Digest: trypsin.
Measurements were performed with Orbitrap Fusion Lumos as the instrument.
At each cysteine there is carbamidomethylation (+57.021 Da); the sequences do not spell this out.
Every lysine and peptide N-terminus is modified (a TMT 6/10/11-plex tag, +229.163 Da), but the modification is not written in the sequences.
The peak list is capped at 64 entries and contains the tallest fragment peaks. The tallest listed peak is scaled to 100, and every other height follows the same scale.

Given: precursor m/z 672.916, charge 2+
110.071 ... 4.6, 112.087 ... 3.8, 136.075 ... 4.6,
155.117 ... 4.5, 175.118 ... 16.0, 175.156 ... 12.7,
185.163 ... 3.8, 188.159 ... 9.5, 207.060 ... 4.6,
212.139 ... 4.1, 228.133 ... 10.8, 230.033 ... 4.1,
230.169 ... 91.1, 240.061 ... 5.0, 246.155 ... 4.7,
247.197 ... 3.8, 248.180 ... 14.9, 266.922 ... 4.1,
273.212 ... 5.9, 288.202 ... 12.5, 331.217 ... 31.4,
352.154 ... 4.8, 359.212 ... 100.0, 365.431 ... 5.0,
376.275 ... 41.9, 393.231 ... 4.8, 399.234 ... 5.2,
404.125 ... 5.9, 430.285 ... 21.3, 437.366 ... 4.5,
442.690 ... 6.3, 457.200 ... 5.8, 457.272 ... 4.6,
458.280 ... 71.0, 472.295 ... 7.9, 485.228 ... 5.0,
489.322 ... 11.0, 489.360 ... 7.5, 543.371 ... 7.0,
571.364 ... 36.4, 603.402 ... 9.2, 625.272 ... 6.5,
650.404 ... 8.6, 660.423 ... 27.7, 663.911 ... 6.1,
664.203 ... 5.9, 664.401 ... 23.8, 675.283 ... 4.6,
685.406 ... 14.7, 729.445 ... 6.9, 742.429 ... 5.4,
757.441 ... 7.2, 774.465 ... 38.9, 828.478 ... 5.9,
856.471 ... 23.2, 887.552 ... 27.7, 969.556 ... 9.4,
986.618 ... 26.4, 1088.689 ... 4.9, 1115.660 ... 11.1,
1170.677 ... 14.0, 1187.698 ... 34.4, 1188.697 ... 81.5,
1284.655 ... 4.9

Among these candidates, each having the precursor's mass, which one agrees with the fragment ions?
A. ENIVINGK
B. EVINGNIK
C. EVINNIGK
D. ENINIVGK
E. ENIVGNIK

B.

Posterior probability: 99%
Peaks accounted for:
- 228.133: internal-IN
- 230.169: tag ion
- 331.217: a1
- 359.212: b1
- 376.275: y1
- 430.285: a2
- 458.280: b2
- 489.360: y2
- 543.371: a3
- 571.364: b3
- 603.402: y3
- 660.423: y4
- 663.911: precursor-H2O²⁺
- 664.401: precursor-NH3²⁺
- 685.406: b4
- 742.429: b5
- 757.441: y5-NH3
- 774.465: y5
- 828.478: a6
- 856.471: b6
- 887.552: y6
- 969.556: b7
- 986.618: y7